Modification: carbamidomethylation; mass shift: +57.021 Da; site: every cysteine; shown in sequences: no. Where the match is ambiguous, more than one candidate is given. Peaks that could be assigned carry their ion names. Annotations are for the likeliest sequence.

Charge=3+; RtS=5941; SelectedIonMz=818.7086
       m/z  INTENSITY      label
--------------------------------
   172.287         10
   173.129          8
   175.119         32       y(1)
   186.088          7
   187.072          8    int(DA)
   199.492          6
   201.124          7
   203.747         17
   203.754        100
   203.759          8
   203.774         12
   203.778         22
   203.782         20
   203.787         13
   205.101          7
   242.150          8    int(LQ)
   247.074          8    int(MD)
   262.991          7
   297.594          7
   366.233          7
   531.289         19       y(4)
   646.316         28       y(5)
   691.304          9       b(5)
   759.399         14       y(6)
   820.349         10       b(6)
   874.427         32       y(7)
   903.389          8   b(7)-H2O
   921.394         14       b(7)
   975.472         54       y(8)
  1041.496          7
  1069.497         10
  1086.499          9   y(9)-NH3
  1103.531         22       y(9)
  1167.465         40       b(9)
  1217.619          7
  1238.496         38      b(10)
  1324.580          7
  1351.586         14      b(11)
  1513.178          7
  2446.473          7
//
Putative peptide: EREFEETMDALQTDIDNLER (prob. 0.99)
Chemical formula: C101H160N28O41S
Matched intensity: 55%
Residues the ladder does not order: E1-E5, M8-D9, N17-E19

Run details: The protease used was trypsin. Measured on Q Exactive.